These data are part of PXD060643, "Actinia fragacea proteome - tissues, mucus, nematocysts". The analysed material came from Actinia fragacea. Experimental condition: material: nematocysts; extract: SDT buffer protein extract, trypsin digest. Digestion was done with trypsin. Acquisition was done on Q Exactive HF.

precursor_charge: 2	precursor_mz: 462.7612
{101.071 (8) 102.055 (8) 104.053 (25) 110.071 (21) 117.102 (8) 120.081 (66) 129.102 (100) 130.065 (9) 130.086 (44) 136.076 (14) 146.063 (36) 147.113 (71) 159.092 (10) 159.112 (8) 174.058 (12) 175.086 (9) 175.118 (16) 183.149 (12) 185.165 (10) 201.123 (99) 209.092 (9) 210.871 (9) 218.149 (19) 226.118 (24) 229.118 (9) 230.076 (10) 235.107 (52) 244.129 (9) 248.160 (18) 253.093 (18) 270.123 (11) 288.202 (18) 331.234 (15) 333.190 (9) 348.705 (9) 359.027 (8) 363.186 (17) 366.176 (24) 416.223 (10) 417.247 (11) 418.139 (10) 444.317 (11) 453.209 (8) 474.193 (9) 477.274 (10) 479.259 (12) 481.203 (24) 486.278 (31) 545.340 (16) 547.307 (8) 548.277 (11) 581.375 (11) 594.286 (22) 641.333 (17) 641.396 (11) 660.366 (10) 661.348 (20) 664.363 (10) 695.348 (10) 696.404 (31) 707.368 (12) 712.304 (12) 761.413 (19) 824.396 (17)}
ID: DIDHILAK
Chance of being right: 99%
Other possibilities: none in contention
Molecular formula: C41H69N11O13; Error: +0.2 ppm; Matched intensity: 43%; Backbone bonds with an ion: 6 of 7; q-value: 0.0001; Protein: Uncharacterized protein LOC116294664 isoform X1 (LOC116294664, A0A6P8HZX9); Protein positions: 605-612; Precursor neutral mass: 923.508 Da; Order not shown by the fragments: D1-I2
Ions assigned:
y1	147.11
y2	218.15
y3	331.23
y4	444.32
y5	581.38
y6	696.40
y6 2+	348.71
b2	229.12
b4	481.20
b5	594.29
b6	707.37
y1-H2O	129.10
y1-NH3	130.09
a2	201.12
a4	453.21
internal IDH	366.18
internal IDHI	479.26
immonium H	110.07